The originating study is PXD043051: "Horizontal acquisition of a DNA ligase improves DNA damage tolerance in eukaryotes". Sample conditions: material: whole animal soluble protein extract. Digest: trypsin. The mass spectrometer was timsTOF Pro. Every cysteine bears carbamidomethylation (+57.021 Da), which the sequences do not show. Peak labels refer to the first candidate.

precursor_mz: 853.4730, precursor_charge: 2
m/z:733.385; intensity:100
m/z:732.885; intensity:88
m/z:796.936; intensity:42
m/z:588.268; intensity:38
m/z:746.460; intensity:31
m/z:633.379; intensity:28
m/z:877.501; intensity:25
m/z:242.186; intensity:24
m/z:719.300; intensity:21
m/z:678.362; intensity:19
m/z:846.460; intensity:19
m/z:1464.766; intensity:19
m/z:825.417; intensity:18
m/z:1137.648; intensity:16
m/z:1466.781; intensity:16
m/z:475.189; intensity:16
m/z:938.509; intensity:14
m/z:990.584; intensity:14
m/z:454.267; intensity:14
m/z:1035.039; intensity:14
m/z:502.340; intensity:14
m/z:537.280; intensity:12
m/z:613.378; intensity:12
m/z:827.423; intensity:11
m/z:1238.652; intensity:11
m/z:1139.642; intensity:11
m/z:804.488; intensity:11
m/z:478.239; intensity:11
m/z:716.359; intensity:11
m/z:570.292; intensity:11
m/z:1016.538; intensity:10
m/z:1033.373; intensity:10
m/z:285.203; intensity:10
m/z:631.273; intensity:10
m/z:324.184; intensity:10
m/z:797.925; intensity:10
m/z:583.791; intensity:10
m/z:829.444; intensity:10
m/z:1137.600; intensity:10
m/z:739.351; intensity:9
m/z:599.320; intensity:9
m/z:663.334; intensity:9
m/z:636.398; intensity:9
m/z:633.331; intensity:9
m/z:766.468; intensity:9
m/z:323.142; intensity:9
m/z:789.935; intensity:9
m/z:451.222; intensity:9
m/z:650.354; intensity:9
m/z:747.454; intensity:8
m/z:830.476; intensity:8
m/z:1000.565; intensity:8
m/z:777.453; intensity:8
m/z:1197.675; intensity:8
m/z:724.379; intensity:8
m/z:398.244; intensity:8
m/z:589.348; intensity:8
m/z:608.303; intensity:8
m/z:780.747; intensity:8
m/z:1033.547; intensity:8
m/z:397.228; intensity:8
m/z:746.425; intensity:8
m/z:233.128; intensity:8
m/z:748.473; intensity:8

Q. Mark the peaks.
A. b2 at 242.19, b4 at 454.27, y4 at 502.34, b9 2+ at 537.28, int. PDDFL at 588.27, y5 at 633.38, b6 at 716.36, y12-NH3 2+ at 724.38, y12 2+ at 732.89, y12 2+ isotope at 733.39, y6 at 746.46, y13 2+ at 796.94, b7 at 829.44, y7 at 877.50, y8 at 990.58, y9 at 1137.65, y12 at 1464.77

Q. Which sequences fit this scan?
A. IKPDDFLMIMTLLR
Confidence: 0.99
Other candidates: none in contention

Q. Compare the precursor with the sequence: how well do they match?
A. Calc. m/z 853.4726, error +0.5 ppm.

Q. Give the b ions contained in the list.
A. b2, b4, b6, b7 and b9.

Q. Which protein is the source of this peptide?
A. Uncharacterized protein (EDS130_LOCUS2889, A0A814EZJ2, Adineta ricciae), residues 948 to 961 (shared; other genes: 1).